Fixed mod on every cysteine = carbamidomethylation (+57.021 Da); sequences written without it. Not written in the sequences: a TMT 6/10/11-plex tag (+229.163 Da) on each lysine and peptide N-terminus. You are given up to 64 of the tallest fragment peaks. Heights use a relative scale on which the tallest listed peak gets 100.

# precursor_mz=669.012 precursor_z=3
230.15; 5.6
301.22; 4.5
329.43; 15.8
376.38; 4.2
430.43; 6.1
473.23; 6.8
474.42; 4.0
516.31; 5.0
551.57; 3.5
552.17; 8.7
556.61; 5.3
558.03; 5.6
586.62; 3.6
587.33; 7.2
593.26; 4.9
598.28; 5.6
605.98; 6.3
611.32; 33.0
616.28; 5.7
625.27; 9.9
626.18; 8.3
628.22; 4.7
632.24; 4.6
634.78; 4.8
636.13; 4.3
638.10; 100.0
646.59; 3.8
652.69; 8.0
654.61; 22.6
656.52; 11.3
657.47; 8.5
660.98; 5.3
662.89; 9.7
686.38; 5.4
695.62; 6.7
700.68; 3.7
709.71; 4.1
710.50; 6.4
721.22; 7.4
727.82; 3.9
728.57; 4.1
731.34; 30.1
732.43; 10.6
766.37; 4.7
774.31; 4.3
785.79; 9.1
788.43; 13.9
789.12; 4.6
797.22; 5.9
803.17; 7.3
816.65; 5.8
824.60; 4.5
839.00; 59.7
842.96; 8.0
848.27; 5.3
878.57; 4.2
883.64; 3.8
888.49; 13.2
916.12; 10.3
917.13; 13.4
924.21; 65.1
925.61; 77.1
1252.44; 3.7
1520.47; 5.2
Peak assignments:
| m/z | ion |
|---|---|
| 376.38 | y1 +K |
| 473.23 | y2 +P |
| 587.33 | y3 +N |
| 686.38 | y4 +V |
| 1252.44 | y9 |
| 695.62 | y10++ +D[Cation:Na] |
| 788.43 | y11++ +W |
| 839.00 | y12++ +T |
| 329.43 | b1 +V |
| 430.43 | b2 +T |
| 616.28 | b3 +W |
| 625.27 | b8++ |
| 709.71 | b10++ +AV |
| 598.28 | b3-H2O |
| 301.22 | a1 |
| 662.89 | prec-H2O+++ |
Match: VTWDSTFCAVNPK with a sodium ion in place of a proton (+21.982 Da); the site is not settled (good)

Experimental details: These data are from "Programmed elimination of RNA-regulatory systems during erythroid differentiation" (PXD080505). Organisms in this study: Homo sapiens and Mus musculus. The peptides result from digestion with trypsin. Peptide fragmentation: CID. Low-resolution MS/MS; allow 0.5 m/z on fragment masses.